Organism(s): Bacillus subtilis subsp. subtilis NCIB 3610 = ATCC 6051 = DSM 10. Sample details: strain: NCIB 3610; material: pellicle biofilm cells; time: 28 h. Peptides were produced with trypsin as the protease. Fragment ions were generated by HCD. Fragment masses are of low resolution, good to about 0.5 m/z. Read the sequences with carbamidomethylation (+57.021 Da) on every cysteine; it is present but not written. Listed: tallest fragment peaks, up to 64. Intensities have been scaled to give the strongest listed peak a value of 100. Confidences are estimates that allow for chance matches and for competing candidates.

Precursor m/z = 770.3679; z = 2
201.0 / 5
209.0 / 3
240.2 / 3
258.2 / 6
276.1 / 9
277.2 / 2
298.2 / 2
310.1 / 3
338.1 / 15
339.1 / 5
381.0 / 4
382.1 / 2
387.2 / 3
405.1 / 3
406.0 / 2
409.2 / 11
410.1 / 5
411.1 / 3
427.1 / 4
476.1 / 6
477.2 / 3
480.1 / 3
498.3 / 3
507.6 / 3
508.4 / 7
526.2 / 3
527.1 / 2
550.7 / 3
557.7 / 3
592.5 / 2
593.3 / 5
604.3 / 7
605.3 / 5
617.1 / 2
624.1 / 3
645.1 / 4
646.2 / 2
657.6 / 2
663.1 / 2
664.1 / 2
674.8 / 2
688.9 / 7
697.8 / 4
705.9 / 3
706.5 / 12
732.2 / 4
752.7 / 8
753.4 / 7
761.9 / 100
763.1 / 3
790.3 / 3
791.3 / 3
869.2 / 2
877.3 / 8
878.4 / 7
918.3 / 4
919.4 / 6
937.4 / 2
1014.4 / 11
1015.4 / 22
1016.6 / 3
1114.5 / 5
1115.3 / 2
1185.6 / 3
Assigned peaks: [(209.0, "b2-H2O"), (276.1, "y2"), (338.1, "b3-H2O"), (405.1, "y3"), (409.2, "b4-H2O"), (427.1, "b4"), (476.1, "y4"), (507.6, "y9++"), (526.2, "b5"), (604.3, "y5"), (732.2, "b7-H2O"), (790.3, "y7"), (877.3, "y8"), (918.3, "b9-H2O"), (1014.4, "y9")]
ID: EPEAVHSADKAEEK
Reliability: 0.99
Chemical formula: C64H102N18O26
Calculated mass: 1538.7213 Da
Matched intensity: 24%
Bond coverage: 8 of 13